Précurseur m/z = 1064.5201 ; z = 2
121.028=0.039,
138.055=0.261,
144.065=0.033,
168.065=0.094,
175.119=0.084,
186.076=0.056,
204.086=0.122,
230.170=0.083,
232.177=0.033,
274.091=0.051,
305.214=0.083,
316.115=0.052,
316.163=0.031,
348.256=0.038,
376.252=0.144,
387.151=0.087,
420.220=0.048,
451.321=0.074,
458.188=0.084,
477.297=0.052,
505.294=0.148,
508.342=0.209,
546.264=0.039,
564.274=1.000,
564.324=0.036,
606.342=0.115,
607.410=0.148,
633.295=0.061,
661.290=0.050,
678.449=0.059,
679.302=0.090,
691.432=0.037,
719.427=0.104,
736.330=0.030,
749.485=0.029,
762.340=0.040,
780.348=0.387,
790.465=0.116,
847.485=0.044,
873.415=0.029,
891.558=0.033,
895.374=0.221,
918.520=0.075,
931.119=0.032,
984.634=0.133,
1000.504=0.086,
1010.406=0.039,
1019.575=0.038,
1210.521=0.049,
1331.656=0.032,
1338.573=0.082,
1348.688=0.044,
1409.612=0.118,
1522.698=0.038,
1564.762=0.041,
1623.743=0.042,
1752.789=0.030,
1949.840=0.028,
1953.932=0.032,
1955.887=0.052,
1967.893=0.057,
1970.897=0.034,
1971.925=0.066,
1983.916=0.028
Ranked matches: {"[TMTpro]-AETLAGATVDDTDGSSGTR": "99%"}
Cleavages seen: 15 of 18
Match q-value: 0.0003
Measured neutral mass: 2127.026 Da
Order not fixed by the main ion series: G14-S15, S16-T18
Fragment ions: y1 175.119, whole tag 305.214, y3-17 316.163, a1 348.256, b1 376.252, y4 420.220, a2 477.297, b2 505.294, y6-18 546.264, y6 564.274, b3 606.342, y7-18 661.290, y7 679.302, a4 691.432, b4 719.427, y8-18 762.340, y8 780.348, b5 790.465, b6 847.485, y9 895.374, b7 918.520, y10 1010.406, b8 1019.575, y12 1210.521, y14 1338.573, b11 1348.688, y15 1409.612, y16 1522.698, b13 1564.762, y17 1623.743, y18 1752.789, b18 1953.932

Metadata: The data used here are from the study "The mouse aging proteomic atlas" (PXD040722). Material from Mus musculus was analysed. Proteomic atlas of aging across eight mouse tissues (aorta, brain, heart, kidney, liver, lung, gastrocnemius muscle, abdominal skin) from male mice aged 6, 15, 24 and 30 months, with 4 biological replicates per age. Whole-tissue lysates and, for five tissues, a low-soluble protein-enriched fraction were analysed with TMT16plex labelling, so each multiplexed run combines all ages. Experimental condition: strain: C57BL/6J; genotype: wild type; mixed in run: ages 6, 15, 24 and 30 months. For digestion, trypsin was used. The instrument in this experiment was Orbitrap Fusion Lumos.